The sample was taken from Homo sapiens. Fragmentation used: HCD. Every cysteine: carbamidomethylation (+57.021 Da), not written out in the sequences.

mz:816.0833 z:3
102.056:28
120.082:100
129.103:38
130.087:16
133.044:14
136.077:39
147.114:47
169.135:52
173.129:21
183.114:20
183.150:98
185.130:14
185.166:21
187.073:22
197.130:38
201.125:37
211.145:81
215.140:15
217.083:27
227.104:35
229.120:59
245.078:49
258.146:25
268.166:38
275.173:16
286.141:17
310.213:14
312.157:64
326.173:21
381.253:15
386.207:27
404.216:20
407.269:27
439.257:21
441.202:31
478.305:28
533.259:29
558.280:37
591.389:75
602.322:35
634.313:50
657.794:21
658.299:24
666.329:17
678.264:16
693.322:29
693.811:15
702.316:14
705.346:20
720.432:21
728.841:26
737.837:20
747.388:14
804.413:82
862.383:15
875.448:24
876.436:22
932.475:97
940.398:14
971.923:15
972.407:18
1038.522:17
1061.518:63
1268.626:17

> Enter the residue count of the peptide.
23 residues long.

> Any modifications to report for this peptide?
The answer is no.

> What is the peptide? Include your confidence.
PLPVALEGCTFTVEGAGLTEEQK, 0.99

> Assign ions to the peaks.
120.082,F immonium
183.150,a2
932.475,y9
804.413,y7
211.145,b2
591.389,b6
1061.518,y10
229.120,internal-VE
169.135,internal-PV-CO
634.313,y5
147.114,y1
197.130,internal-PV
129.103,y1-H2O
268.166,internal-PVA
201.125,internal-TV
533.259,y4
478.305,b5
102.056,E immonium
386.207,y3-H2O
407.269,b4
258.146,y2-NH3
875.448,y8
187.073,internal-EG
720.432,b7
173.129,internal-TV-CO
183.114,internal-TV-H2O
404.216,y3
286.141,internal-VEG
130.087,y1-NH3
275.173,y2
215.140,internal-LT
381.253,internal-LPVA
133.044,C(cam) immonium
747.388,y6
310.213,internal-LPV
185.130,internal-AL

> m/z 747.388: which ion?
The signal at m/z 747.388 is annotated y6: the last 6 residues (LTEEQK), charge 1+.

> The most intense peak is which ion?
m/z 120.082: F immonium, the immonium ion of phenylalanine.